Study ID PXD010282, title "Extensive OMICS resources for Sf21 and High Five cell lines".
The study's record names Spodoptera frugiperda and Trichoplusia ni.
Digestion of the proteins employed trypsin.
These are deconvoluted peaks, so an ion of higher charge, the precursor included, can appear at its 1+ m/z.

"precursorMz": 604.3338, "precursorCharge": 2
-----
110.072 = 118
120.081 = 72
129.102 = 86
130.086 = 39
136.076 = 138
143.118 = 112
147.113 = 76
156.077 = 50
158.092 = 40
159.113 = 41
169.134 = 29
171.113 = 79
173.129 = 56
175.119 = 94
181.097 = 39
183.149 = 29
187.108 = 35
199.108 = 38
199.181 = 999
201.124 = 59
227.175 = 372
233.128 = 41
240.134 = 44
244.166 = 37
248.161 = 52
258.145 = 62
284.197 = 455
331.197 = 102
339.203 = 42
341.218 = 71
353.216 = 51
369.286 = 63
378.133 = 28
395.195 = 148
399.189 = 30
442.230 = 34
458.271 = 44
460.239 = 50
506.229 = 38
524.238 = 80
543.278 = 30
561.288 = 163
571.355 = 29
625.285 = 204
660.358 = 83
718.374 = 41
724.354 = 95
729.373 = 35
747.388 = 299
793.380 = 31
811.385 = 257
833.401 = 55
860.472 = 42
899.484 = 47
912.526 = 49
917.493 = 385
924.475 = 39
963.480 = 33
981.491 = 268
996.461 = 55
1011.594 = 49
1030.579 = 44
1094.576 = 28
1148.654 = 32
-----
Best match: LLGLSVTEM[Oxidation]TK (secure)
Modified residues: oxidation on M9 | Precursor error: +0.1 ppm | Share of listed intensity explained: 77% | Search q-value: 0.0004 | Order not fixed by the main ion series: none
Identified fragments:
-----
110.072 = 118 [?]
120.081 = 72 [?]
129.102 = 86 [y1-H2O]
130.086 = 39 [y1-NH3]
136.076 = 138 [?]
143.118 = 112 [int. LG-CO]
147.113 = 76 [y1]
156.077 = 50 [?]
158.092 = 40 [?]
159.113 = 41 [int. SV-CO]
169.134 = 29 [?]
171.113 = 79 [int. LG]
173.129 = 56 [int. LS-CO]
175.119 = 94 [?]
181.097 = 39 [?]
183.149 = 29 [?]
187.108 = 35 [int. SV]
199.108 = 38 [?]
199.181 = 999 [a2]
201.124 = 59 [int. LS]
227.175 = 372 [b2]
233.128 = 41 [?]
240.134 = 44 [int. GLS-H2O]
244.166 = 37 [?]
248.161 = 52 [y2]
258.145 = 62 [int. GLS]
284.197 = 455 [b3]
331.197 = 102 [y3-CH4SO]
339.203 = 42 [?]
341.218 = 71 [?]
353.216 = 51 [?]
369.286 = 63 [?]
378.133 = 28 [int. TEM[Oxidation]]
395.195 = 148 [y3]
399.189 = 30 [?]
442.230 = 34 [?]
458.271 = 44 [?]
460.239 = 50 [y4-CH4SO]
506.229 = 38 [y4-H2O]
524.238 = 80 [y4]
543.278 = 30 [?]
561.288 = 163 [y5-CH4SO]
571.355 = 29 [?]
625.285 = 204 [y5]
660.358 = 83 [y6-CH4SO]
718.374 = 41 [?]
724.354 = 95 [y6]
729.373 = 35 [?]
747.388 = 299 [y7-CH4SO]
793.380 = 31 [y7-H2O]
811.385 = 257 [y7]
833.401 = 55 [?]
860.472 = 42 [y8-CH4SO]
899.484 = 47 [?]
912.526 = 49 [?]
917.493 = 385 [y9-CH4SO]
924.475 = 39 [y8]
963.480 = 33 [y9-H2O]
981.491 = 268 [y9]
996.461 = 55 [?]
1011.594 = 49 [?]
1030.579 = 44 [y10-CH4SO]
1094.576 = 28 [y10]
1148.654 = 32 [?]
-----